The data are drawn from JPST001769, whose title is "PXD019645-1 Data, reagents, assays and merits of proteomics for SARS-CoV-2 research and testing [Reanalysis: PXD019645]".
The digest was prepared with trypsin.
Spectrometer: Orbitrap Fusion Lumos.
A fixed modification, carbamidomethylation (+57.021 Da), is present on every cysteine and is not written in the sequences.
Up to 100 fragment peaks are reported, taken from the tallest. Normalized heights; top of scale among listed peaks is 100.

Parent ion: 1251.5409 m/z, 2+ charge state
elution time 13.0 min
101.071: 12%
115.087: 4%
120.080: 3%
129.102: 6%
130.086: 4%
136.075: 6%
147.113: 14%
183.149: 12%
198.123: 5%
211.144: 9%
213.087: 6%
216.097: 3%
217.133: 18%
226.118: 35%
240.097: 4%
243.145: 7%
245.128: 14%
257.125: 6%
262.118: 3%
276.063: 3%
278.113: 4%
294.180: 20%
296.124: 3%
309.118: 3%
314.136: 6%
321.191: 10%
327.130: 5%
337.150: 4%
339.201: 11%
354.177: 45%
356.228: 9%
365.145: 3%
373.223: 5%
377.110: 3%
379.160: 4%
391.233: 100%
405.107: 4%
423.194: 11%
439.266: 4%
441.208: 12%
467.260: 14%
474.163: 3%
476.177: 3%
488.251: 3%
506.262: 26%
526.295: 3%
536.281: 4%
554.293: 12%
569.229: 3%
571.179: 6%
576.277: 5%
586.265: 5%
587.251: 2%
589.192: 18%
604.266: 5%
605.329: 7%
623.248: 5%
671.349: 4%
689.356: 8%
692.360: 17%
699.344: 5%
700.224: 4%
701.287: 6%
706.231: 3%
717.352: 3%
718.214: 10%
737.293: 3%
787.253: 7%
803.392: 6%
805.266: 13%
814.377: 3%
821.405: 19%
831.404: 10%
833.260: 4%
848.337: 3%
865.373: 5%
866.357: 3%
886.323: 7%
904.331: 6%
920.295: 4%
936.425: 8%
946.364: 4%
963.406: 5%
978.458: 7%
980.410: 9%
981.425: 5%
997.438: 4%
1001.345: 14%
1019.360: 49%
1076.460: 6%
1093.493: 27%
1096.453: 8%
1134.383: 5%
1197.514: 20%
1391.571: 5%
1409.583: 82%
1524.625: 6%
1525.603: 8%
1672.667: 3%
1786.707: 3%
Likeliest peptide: LPQQSYNFDPDTCDESVDPFK 0.99
Modified residues: only the fixed ones
Molecular formula: C109H156N26O40S
Monoisotopic mass: 2501.0693 Da
Mass error: -0.8 ppm
Explained intensity: 73%
Bonds covered: 18 of 20
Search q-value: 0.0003
Precursor neutral mass: 2501.067 Da
Order taken from the database: L1-P2, P10-D11
Matched peaks: 101.071: imm(Q); 120.080: imm(F); 129.102: y1-H2O; 130.086: y1-NH3; 136.075: imm(Y); 147.113: y1; 183.149: a2; 198.123: int(PQ-CO); 211.144: b2; 213.087: int(DP); 216.097: int(QS); 217.133: int(PF-CO); 226.118: int(PQ); 245.128: int(PF); 257.125: int(QQ); 262.118: int(NF); 276.063: int(CD); 278.113: int(YN); 294.180: y2; 296.124: int(PDT-H2O); 314.136: int(PDT); 321.191: b3-H2O; 339.201: b3; 354.177: int(PQQ); 365.145: int(SYN); 373.223: y3-H2O; 377.110: int(DTC); 379.160: int(QSY); 391.233: y3; 405.107: int(CDE); 439.266: a4; 441.208: int(PQQS); 467.260: b4; 474.163: int(PDTC); 488.251: y4-H2O; 506.262: y4; 526.295: a5; 536.281: b5-H2O; 554.293: b5; 589.192: int(PDTCD); 605.329: y5; 689.356: a6; 692.360: y6; 699.344: b6-H2O; 717.352: b6; 803.392: y7-H2O; 814.377: b7-NH3; 821.405: y7; 831.404: b7; 936.425: y8; 978.458: b8; 1076.460: b9-NH3; 1093.493: b9; 1096.453: y9; 1197.514: y10; 1391.571: y12-H2O; 1409.583: y12; 1524.625: y13